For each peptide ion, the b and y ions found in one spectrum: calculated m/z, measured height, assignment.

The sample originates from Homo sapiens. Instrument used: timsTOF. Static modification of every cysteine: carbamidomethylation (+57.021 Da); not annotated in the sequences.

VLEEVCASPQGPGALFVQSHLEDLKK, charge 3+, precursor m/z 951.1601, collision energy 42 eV
213.160	38	b2
275.208	44	y2
342.202	37	b3
388.292	57	y3
471.245	52	b4
503.319	34	y4
570.313	63	b5
598.835	44	y10^2
632.361	29	y5
672.370	69	y11^2
730.344	20	b6
801.381	100	b7
841.467	99	y15^2
869.978	42	y16^2
888.413	27	b8
969.536	20	y8
982.534	85	y18^2
985.466	26	b9
1026.050	42	y19^2
1061.568	69	y20^2
1141.583	50	y21^2
1170.546	23	b11
1191.118	44	y22^2
1255.639	46	y23^2
1456.816	22	y12

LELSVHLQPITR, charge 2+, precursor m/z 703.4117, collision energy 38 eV
243.134	68	b2
276.167	43	y2
443.250	35	b4
486.303	67	y4
542.318	91	b5
614.362	48	y5
679.377	50	b6
727.446	72	y6
792.461	33	b7
864.505	100	y7
920.520	92	b8
963.573	72	y8
1050.605	43	y9
1163.690	23	y10

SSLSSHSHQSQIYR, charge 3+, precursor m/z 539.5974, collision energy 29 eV
509.757	58	y8^2
578.286	67	y9^2
579.325	90	y4
621.802	100	y10^2
665.318	65	y11^2
666.357	41	y5
721.837	67	b13^2
721.860	41	y12^2
794.416	49	y6
823.369	34	b8
931.474	39	y7
1018.506	30	y8
1155.565	36	y9